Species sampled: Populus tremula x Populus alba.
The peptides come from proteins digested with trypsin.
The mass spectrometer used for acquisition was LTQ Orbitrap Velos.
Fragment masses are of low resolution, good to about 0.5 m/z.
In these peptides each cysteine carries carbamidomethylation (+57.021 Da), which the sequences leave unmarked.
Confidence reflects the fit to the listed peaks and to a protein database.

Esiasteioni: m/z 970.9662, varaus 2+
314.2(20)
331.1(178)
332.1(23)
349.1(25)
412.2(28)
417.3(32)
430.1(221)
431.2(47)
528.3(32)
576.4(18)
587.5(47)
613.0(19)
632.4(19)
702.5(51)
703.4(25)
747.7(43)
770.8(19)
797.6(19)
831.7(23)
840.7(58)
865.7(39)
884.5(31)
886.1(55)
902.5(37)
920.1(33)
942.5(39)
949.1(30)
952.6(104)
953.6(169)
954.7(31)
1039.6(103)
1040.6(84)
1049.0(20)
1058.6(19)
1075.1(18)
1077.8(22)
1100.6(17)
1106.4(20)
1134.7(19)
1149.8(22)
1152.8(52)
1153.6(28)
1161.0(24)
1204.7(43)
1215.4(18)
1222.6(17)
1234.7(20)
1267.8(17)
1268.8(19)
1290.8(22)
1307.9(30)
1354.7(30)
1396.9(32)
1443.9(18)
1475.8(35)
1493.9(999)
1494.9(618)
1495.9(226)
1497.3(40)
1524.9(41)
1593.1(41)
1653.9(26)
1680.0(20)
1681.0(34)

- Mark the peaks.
  1493.9: y(13), 1494.9: y(13) M+1, 331.1: b(3)-18, 952.6: y(8), 1039.6: y(9), 1040.6: y(9) M+1, 840.7: y(15)(2+), 1152.8: y(10), 702.5: y(6), 587.5: y(5), 747.7: y(13)(2+), 1524.9: b(14), 865.7: y(7), 902.5: b(8), 1475.8: y(13)-18, 417.3: y(3), 1396.9: y(12), 528.3: b(5)-17, 884.5: b(8)-18, 1354.7: b(12), 1653.9: b(15), 703.4: y(6) M+1, 831.7: y(15)-18(2+), 1058.6: b(10)-18

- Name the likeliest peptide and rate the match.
  NFSVPEDLSSYDGLELR, 0.99

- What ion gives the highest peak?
  The ion observed at m/z 1493.9 is y(13). It represents the last 13 residues (PEDLSSYDGLELR), charge 1+.

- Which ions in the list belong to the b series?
  b8, b12, b14 and b15.

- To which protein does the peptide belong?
  Uncharacterized protein (POPTR_004G061200v4, A0ACC0T350, Populus trichocarpa), residues 321 to 337; it is shared, with other genes numbering 2.

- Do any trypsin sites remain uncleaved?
  No missed cleavages.